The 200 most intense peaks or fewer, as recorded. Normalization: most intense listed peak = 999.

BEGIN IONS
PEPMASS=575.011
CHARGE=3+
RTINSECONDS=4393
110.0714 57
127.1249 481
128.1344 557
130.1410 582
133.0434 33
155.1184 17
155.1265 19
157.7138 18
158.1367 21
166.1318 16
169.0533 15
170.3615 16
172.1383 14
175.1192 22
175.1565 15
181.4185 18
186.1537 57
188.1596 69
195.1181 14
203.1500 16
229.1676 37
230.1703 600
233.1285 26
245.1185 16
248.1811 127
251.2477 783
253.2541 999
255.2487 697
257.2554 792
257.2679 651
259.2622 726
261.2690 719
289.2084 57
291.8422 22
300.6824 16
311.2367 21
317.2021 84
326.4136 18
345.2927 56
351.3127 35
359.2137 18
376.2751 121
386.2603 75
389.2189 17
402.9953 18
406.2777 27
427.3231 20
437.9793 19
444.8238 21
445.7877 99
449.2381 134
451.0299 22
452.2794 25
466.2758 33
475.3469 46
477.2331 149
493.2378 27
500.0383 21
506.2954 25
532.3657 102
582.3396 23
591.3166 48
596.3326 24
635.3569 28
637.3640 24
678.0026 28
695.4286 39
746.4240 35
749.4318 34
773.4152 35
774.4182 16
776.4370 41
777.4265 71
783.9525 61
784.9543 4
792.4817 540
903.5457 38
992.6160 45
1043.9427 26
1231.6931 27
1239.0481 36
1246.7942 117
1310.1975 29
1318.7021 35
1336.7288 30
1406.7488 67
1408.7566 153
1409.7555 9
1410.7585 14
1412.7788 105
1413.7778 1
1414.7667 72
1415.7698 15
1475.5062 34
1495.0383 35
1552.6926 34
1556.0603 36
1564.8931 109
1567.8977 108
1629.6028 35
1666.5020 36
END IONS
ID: [+229.1629]-SC[+57.0215]PK[+229.1629]PYGVK[+229.1629]
Est. probability: 90%
Also possible: n/a
Chemical formula: C70[13C]12H134N15[15N]3O19S | Theoretical neutral mass: 1722.0107 Da | Protein: DNA helicase (MGAL_10B081820, A0A8B6G8E2) | Location: 271-279 | Precursor neutral mass: 1722.011 Da | Order taken from the database: P3-K4
Interpreted peaks: 127.1249: reporter, 128.1344: reporter, 130.1410: reporter, 133.0434: C(cam) immonium, 230.1703: intact tag, 289.2084: a(1)+, 317.2021: b(1)+, 376.2751: y(1)+, 449.2381: a(2)+, 466.2758: b(4)++, 475.3469: y(2)+, 477.2331: b(2)+, 532.3657: y(3)+, 596.3326: b(6)++, 695.4286: y(4)+, 792.4817: y(5)+, 1246.7942: y(7)+

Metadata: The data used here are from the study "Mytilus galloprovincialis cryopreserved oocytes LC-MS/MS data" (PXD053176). This sample is of Mytilus galloprovincialis origin. Sample details: material: oocytes; multiplexed conditions: seawater control, DMSO 1.5 M, ethylene glycol 1.5 M, each cryoprotectant with flash freezing or monitored slow freezing; fraction: 7. Proteins were subjected to digestion with trypsin. Instrument used: LTQ Orbitrap Elite.